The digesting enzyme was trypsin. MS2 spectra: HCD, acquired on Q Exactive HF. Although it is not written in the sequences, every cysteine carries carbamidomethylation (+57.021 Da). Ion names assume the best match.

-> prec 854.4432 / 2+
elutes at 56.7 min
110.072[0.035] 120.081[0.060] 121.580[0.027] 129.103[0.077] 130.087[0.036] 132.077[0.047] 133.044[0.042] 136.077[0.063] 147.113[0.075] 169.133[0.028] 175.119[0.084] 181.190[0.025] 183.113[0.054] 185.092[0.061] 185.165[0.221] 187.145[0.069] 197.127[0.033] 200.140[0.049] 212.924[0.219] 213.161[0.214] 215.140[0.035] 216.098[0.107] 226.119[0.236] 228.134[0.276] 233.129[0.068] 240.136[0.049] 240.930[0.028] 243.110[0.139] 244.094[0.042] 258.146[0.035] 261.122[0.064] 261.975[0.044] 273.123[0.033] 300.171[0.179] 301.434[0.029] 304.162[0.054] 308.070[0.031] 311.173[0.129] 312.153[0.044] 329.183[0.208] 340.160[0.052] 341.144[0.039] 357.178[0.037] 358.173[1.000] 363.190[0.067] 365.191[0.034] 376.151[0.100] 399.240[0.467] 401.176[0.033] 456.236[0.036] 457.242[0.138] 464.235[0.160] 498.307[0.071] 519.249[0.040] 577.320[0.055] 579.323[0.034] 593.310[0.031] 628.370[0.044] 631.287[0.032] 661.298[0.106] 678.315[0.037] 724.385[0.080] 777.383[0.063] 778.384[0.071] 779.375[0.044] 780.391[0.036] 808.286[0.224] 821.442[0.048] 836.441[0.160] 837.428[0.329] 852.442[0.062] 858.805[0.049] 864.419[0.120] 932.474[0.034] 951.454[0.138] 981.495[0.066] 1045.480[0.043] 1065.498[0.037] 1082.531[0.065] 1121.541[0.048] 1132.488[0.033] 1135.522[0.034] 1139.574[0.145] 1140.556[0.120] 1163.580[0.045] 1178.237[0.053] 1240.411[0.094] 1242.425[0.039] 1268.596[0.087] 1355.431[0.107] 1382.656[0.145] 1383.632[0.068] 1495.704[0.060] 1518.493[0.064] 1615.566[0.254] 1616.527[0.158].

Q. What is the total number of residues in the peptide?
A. Residue count: 15.

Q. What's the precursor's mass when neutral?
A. With 1.00728 as the proton mass, (m/z − 1.00728) × 2 = 1706.872 Da.

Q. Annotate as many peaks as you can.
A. 120.081 (Imm-F) | 129.103 (y1-H2O) | 130.087 (y1-NH3) | 147.113 (y1) | 185.165 (a2) | 213.161 (b2) | 258.146 (y2-H2O) | 363.190 (y3) | 464.235 (y4) | 577.320 (y5) | 724.385 (y6) | 852.442 (y7) | 981.495 (y8) | 1065.498 (y9-NH3) | 1082.531 (y9) | 1121.541 (y10-H2O) | 1139.574 (y10) | 1268.596 (y11) | 1382.656 (y12) | 1495.704 (y13)

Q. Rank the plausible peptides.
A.
- IVINEGTEQFITSEK | 99%

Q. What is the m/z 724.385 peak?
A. m/z 724.385 corresponds to y6, i.e. the last 6 residues (FITSEK), charge 1+.

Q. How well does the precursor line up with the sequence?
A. With a calculated m/z of 854.4436, the error comes to -0.5 ppm.

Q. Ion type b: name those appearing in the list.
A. b2.